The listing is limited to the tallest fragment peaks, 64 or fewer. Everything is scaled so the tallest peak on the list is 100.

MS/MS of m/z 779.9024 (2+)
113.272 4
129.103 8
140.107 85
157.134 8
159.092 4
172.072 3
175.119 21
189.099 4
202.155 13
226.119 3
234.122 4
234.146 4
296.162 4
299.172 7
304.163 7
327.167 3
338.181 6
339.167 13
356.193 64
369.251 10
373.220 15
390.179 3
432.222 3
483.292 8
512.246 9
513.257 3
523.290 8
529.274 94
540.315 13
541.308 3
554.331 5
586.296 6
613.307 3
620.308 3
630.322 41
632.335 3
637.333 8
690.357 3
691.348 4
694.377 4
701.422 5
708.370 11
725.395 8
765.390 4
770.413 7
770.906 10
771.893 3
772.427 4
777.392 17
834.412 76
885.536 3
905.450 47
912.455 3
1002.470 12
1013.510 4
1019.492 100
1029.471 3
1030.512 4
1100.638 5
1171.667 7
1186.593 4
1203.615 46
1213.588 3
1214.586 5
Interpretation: GNK(prop)K(prop)NAGFTPQER (strong, 90%)
Modifications: propionylation on K3 and propionylation on K4
Cleavages seen: 11 of 12
Protein's organism: Homo sapiens
Residues whose order the peaks leave open: G1-N2
Fragment annotation: 172.072 (b2) | 175.119 (y1) | 226.119 (int(PQ)) | 299.172 (int(NK(prop))) | 304.163 (y2) | 327.167 (int(TPQ)) | 338.181 (b3-H2O) | 339.167 (b3-NH3) | 356.193 (b3) | 369.251 (int(K(prop)K(prop))) | 390.179 (int(NAGF)) | 432.222 (y3) | 483.292 (int(NK(prop)K(prop))) | 512.246 (y4-NH3) | 523.290 (b4-NH3) | 529.274 (y4) | 540.315 (b4) | 554.331 (int(K(prop)K(prop)NA)) | 630.322 (y5) | 637.333 (b5-NH3) | 694.377 (y11²⁺) | 708.370 (b6-NH3) | 725.395 (b6) | 765.390 (b7-NH3) | 770.906 (precursor-H2O²⁺) | 777.392 (y6) | 834.412 (y7) | 905.450 (y8) | 912.455 (b8-NH3) | 1002.470 (y9-NH3) | 1013.510 (b9-NH3) | 1019.492 (y9) | 1186.593 (y10-NH3) | 1203.615 (y10)

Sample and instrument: Sampled organism(s): Homo sapiens. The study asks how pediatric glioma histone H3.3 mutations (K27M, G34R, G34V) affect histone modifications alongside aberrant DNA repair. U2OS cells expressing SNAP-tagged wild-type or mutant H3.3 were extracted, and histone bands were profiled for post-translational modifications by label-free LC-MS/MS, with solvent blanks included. Experimental condition: strain: U2OS; material: cells (histone gel bands from total extract). Proteins were cut into peptides with trypsin. Spectra were acquired by HCD fragmentation; the instrument was Q Exactive HF.